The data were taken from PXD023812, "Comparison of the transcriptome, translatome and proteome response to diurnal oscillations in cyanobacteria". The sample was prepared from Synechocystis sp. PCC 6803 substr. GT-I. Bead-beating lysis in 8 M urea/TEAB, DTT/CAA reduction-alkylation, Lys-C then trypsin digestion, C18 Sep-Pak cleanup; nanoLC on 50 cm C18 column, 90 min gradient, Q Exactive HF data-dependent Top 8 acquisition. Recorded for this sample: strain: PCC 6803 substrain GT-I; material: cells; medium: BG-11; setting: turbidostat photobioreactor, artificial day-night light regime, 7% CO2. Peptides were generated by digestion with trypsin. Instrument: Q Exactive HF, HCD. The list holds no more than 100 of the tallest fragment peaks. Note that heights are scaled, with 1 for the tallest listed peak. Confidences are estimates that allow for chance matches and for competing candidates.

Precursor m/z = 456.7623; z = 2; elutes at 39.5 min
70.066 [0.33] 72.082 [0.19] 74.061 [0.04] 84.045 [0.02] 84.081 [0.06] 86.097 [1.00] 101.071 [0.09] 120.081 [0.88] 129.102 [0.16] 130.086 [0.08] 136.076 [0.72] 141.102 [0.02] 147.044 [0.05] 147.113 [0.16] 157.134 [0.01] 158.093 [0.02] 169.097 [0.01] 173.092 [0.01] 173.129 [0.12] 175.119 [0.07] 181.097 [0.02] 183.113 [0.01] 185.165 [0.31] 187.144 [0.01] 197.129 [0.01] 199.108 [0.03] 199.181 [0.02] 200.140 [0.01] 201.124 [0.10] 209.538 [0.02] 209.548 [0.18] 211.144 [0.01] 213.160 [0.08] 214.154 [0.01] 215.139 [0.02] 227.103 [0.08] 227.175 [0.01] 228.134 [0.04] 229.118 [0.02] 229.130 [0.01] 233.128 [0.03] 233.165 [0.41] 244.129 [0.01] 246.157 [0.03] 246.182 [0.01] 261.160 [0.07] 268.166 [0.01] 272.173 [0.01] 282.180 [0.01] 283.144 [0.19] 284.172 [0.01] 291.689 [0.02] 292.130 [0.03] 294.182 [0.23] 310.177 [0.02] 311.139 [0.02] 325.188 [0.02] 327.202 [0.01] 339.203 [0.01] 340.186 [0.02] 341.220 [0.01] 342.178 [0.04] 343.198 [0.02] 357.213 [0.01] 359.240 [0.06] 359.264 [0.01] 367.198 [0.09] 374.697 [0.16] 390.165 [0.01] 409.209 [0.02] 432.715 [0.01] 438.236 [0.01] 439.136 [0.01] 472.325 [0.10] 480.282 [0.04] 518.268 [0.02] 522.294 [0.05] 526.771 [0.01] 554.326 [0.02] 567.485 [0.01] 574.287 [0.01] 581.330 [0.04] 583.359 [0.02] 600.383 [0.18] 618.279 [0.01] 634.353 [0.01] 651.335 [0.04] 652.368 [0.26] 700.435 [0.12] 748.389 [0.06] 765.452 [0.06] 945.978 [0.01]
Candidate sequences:
  FLATLGYK 99%
PTMs: none | Calculated monoisotopic mass: 911.5117 Da | Mass error: -1.8 ppm | Intensity explained: 54% | Cleavages seen: 7 of 7 | Protein match: UPF0053 protein sll1254 (sll1254, P74078) | Order taken from the database: none
Identified fragments:
74.061 → immonium T
84.081 → immonium K-NH3
86.097 → immonium L/I
120.081 → immonium F
129.102 → y1-H2O
130.086 → y1-NH3
136.076 → immonium Y
147.113 → y1
173.092 → int(AT)
187.144 → int(TL-CO)
197.129 → int(TL-H2O)
215.139 → int(TL)
233.165 → a2
261.160 → b2
310.177 → y2
343.198 → int(ATLG)
367.198 → y3
480.282 → y4
581.330 → y5
634.353 → y6-H2O
652.368 → y6
765.452 → y7